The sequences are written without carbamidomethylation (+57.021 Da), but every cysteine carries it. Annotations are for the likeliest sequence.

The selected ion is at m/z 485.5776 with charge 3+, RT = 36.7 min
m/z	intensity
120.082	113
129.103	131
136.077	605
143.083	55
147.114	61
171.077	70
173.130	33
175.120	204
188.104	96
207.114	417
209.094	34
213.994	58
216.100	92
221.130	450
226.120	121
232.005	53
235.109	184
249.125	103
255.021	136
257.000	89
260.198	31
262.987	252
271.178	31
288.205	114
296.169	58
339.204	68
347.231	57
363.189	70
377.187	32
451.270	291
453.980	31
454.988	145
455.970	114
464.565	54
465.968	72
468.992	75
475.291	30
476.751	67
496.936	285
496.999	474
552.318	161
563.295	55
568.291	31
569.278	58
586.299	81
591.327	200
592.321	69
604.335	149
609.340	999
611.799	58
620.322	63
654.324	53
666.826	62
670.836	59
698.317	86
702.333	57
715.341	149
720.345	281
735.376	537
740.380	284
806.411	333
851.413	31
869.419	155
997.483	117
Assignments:
immonium Y 136.077
y1 175.120
a2 188.104
b2 216.100
y2-NH3 271.178
y2 288.205
y5-H2O^2+ 296.169
y3 451.270
y4 552.318
y9^2+ 563.295
b5-H2O 568.291
b5 586.299
y5-H2O 591.327
y5 609.340
y10-NH3^2+ 611.799
y10^2+ 620.322
y11^2+ 670.836
b6-NH3 698.317
b6 715.341
y6 740.380
y7-H2O 851.413
y7 869.419
y8 997.483
Best match: NTNKQEMGTYLR
Reliability: secure
Alternatives: none found
Modifications: none | Precursor error: +8.7 ppm | Explained intensity: 42% | Cleavages seen: 11 of 11 | Protein: Zinc finger MYND domain-containing protein 11 (ZMYND11, Q15326) | Protein's organism: Homo sapiens

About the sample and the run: This one is from Homo sapiens. The peptides come from proteins digested with trypsin. Acquired with HCD fragmentation.